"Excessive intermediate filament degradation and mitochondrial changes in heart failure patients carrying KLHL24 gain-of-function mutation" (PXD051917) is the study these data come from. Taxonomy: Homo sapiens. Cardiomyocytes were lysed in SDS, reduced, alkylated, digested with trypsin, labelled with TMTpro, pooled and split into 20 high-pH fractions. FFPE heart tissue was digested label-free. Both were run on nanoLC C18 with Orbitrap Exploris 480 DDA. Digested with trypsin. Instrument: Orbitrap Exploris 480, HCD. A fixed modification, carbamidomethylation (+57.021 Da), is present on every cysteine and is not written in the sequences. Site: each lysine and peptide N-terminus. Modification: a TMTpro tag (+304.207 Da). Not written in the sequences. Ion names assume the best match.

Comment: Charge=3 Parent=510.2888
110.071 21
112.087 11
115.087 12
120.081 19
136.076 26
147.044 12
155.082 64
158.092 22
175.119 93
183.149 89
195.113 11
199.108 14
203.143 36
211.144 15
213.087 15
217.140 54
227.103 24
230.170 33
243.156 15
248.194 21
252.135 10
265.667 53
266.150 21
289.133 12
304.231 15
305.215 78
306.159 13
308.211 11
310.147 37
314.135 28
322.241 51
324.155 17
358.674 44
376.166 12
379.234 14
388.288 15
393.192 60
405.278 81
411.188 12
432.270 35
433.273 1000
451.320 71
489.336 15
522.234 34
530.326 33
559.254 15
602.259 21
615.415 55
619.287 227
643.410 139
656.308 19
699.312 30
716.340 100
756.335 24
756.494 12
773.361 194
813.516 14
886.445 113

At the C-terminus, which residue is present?
R = arginine.

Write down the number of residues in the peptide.
Length: 11 residues.

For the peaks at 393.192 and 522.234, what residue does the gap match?
The residue mass of glutamate (E) is 129.043, which matches the gap of 129.042.

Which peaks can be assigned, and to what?
175.119 y1 +R | 306.159 y2 +M | 393.192 y3 +S | 522.234 y4 +E | 619.287 y5 +P | 310.147 y5^2 | 716.340 y6 +P | 358.674 y6^2 | 773.361 y7 +G | 886.445 y8 +L | 433.273 b1 +Q | 530.326 b2 +P | 643.410 b3 +L | 756.494 b4 +L | 813.516 b5 +G | 158.092 y1-NH3 | 289.133 y2-NH3 | 376.166 y3-NH3 | 602.259 y5-NH3 | 699.312 y6-NH3 | 756.335 y7-NH3 | 405.278 a1 | 615.415 a3 | 155.082 int. GP | 183.149 int. PL-CO | 195.113 int. PP | 199.108 int. PE-CO | 211.144 int. PL | 227.103 int. PE | 252.135 int. GPP | 314.135 int. PES | 324.155 int. PPE | 411.188 int. PPES | 112.087 R-NH3 immonium | 305.215 intact tag

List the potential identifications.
{"QPLLGPPESMR": "99%"}

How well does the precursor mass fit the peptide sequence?
Expected m/z 510.2874; deviation +2.7 ppm.

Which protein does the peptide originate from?
Eukaryotic translation initiation factor 3 subunit C-like protein (EIF3CL, B5ME19), residues 725 to 735; number of other genes with the same peptide: 1.

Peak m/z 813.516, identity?
What appears at m/z 813.516 is b5, namely the first 5 residues (QPLLG), charge 1+.